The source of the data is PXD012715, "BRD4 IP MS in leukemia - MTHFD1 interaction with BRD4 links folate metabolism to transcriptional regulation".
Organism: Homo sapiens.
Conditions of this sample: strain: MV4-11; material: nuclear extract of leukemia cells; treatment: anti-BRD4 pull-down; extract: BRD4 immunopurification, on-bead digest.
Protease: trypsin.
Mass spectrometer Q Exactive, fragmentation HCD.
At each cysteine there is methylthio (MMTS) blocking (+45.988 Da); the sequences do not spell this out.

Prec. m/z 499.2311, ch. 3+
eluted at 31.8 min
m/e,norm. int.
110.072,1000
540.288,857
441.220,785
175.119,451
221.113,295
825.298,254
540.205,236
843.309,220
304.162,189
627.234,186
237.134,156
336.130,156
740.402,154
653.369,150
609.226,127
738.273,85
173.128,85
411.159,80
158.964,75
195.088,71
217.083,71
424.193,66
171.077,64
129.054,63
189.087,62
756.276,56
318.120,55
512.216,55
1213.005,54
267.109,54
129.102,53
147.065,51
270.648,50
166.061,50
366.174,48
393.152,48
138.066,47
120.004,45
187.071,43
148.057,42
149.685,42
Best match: SQ(+0.98)HGESESIVHER, 98%
Modifications: deamidation on Q2; Theoretical neutral mass: 1494.6699 Da; Matched intensity: 88%; Protein: Filaggrin-2 (FLG2, Q5D862); Protein positions: 1754-1766; Observed mass: 1494.671 Da
Fragment annotation: 110.072: imm(H); 175.119: y1; 187.071: internal-GE; 189.087: a2; 195.088: internal-HG; 217.083: b2; 221.113: y3 2+; 237.134: internal-VH; 267.109: internal-Q(+0.98)H; 270.648: y4 2+; 304.162: y2; 336.130: b3-H2O; 366.174: internal-VHE; 393.152: b4-H2O; 411.159: b4; 424.193: y3-NH3; 441.220: y3; 540.205: b5; 540.288: y4; 609.226: b6-H2O; 627.234: b6; 653.369: y5; 738.273: b7-H2O; 740.402: y6; 756.276: b7; 825.298: b8-H2O; 843.309: b8